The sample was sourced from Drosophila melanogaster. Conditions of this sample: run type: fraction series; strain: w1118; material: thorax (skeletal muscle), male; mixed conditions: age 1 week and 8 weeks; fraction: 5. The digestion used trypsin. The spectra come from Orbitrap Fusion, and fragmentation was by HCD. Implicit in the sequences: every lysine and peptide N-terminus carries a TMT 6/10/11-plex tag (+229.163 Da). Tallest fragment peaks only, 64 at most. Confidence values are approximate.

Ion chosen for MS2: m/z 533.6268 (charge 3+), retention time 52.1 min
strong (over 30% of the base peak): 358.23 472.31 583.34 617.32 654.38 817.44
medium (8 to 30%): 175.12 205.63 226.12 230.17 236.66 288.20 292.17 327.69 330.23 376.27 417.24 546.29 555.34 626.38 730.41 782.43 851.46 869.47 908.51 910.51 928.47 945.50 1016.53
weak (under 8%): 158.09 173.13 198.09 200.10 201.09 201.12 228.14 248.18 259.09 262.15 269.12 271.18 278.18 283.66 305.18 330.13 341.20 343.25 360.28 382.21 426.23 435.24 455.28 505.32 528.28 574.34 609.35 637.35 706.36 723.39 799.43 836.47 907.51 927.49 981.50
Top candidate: QPQAQSLAEELR
Match confidence: 99%
Monoisotopic mass: 1597.8627 Da; Mass error: -2.6 ppm; Backbone bonds with an ion: 11 of 11
Interpreted peaks: 158.09: y1-NH3, 173.13: internal SL-CO, 175.12: y1, 200.10: internal QA, 201.09: internal AE, 201.12: internal SL, 226.12: internal PQ, 230.17: whole tag, 259.09: internal EE, 271.18: y2-NH3, 288.20: y2, 330.13: internal AEE, 330.23: a1, 358.23: b1, 417.24: y3, 455.28: b2, 528.28: y4-H2O, 546.29: y4, 555.34: a3, 583.34: b3, 617.32: y5, 626.38: a4, 637.35: b4-NH3, 654.38: b4, 730.41: y6, 782.43: b5, 799.43: y7-H2O, 817.44: y7, 851.46: b6-H2O, 869.47: b6, 927.49: y8-H2O, 928.47: y8-NH3, 945.50: y8, 1016.53: y9